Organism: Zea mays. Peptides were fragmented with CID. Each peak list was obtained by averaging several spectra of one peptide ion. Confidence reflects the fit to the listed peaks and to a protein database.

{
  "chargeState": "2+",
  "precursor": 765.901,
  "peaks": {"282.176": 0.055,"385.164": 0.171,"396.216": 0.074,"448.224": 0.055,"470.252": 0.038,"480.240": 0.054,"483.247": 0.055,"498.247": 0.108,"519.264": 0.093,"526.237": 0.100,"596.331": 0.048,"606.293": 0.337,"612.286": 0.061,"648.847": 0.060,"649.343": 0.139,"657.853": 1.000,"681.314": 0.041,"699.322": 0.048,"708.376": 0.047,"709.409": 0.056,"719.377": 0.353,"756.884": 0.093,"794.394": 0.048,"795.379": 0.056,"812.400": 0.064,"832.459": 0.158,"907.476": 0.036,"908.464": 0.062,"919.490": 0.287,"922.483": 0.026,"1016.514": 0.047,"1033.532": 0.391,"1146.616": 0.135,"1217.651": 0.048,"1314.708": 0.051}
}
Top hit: DTPALNSLLSALC[+57.0215]R
Assignment confidence: almost certain
Not ruled out: -
Elemental formula: C64H111N19O22S
Calculated monoisotopic mass: 1529.7872 Da
Order not fixed by the main ion series: L12-R14
Peak labels: {"y12++": 657.853, "y9": 1033.532, "y6": 719.377, "y5": 606.293, "y8": 919.490, "b4": 385.164, "y7": 832.459, "y12-NH3++": 649.343, "y10": 1146.616, "b5": 498.247, "y4": 519.264, "prec-H2O++": 756.884, "int PALN": 396.216, "b8": 812.400, "b9-NH3": 908.464, "b6": 612.286, "y12-H2O++": 648.847, "b8-NH3": 795.379, "y3": 448.224, "int PAL": 282.176, "int PALNS": 483.247, "b5-H2O": 480.240, "y12": 1314.708, "int PALNSL": 596.331, "b8-H2O": 794.394, "b7": 699.322, "y11": 1217.651, "y13++": 708.376, "y9-NH3": 1016.514, "b7-H2O": 681.314, "a5": 470.252, "b9-H2O": 907.476}